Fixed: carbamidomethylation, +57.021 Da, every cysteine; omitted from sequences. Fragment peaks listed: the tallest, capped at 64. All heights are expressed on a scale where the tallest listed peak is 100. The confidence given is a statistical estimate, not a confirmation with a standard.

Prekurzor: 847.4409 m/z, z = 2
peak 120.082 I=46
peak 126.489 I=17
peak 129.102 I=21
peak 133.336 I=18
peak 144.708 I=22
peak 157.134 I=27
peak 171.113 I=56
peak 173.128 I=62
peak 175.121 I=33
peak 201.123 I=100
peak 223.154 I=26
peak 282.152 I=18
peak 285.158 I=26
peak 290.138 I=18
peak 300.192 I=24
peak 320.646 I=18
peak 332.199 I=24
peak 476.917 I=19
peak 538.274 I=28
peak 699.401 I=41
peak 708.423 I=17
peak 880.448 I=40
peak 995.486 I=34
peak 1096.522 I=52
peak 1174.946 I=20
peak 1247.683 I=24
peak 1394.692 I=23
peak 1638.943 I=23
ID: TVVANLTDAFEGSTIR [fairly high, 90%]
Chemical formula: C73H120N20O26
Mass error: -0.6 ppm
Matched intensity: 61%
Bond coverage: 6 of 15
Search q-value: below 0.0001
Protein match: Cytochrome bc1 complex Rieske iron-sulfur subunit (qcrA, P9WH23)
Fragment ions:
* 120.082 = Imm-F
* 171.113 = internal-VA
* 173.128 = a2
* 175.121 = y1
* 201.123 = b2
* 285.158 = internal-VAN
* 300.192 = b3
* 699.401 = b7
* 880.448 = y8
* 995.486 = y9
* 1096.522 = y10
* 1394.692 = y13

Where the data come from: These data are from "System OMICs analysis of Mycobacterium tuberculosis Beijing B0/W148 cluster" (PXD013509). The sample is from Mycobacterium tuberculosis. Recorded for this sample: material: cells; medium: Middlebrook 7H9 with OADC; extract: whole-cell lysate, in-gel trypsin digest. Digest: trypsin. Which instrument? Q Exactive.